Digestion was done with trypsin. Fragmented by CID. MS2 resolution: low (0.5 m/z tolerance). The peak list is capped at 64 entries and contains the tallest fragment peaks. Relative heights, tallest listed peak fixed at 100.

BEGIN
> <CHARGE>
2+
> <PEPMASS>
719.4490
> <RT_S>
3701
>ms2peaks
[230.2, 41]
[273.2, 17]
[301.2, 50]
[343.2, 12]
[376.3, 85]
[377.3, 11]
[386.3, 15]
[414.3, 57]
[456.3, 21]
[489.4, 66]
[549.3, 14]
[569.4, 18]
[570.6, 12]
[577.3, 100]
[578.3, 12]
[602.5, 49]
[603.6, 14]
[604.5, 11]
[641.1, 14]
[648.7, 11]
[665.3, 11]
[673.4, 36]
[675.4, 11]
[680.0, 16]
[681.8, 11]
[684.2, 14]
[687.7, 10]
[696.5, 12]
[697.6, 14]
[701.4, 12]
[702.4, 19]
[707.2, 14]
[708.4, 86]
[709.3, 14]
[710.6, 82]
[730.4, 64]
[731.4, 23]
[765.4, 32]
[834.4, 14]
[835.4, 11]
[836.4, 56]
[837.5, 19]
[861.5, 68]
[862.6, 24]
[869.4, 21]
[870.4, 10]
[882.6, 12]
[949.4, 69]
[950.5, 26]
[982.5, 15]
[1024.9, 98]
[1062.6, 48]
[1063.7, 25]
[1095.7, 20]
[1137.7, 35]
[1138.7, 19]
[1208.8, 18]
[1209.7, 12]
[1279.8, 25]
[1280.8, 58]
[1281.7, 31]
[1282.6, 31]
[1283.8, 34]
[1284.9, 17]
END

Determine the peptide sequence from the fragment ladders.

The precursor has m/z 719.4490 and charge 2+, which gives a neutral mass of 1436.883 Da.

y ladder as read from the C-terminus, with water plus a proton (19.018) as the base:
y1 376.3: +357.3 = K(+229.16)
y2 489.4: +113.1 = L/I
y3 602.5: +113.1 = L/I
y4 673.4: +70.9 = A
y5 730.4: +57.0 = G
y6 861.5: +131.1 = M
y8 1137.7: +276.2 = possibly E + F, or E + M(+15.99), or L/I + Y
From the final y ion to the full peptide (MH+): 300.2 = A with the terminal +229.16

The b ions, taken from the N-terminus, build up from a proton (1.007):
b1 301.2: +300.2 = A with the terminal +229.16
b2 414.3: +113.1 = L/I
b3 577.3: +163.0 = Y
b4 708.4: +131.1 = M
b5 765.4: +57.0 = G
b6 836.4: +71.0 = A
b7 949.4: +113.0 = L/I
b8 1062.6: +113.2 = L/I
Spacing between the final b ion and MH+ minus water: 357.3 = K(+229.16)

The peptide comes out as (+229.16)-ALYMGALIK(+229.16), calculated mass 1436.883 Da. Telling L from I takes more than these masses.

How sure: almost certain, 99%
Labelled peaks: 577.3 (b3), 708.4 (b4), 376.3 (y1), 710.6 (p-H2O^2+), 949.4 (b7), 861.5 (y6), 489.4 (y2), 730.4 (y5), 414.3 (b2), 836.4 (b6), 301.2 (b1), 602.5 (y3), 1062.6 (b8), 673.4 (y4), 1137.7 (y8), 765.4 (b5), 950.5 (b7 M+1), 1063.7 (b8 M+1), 862.6 (y6 M+1), 731.4 (y5 M+1), 1138.7 (y8 M+1), 837.5 (b6 M+1), 569.4 (y8^2+), 273.2 (a1), 386.3 (a2), 549.3 (a3), 709.3 (b4 M+1), 603.6 (y3 M+1), 578.3 (b3 M+1), 377.3 (y1 M+1)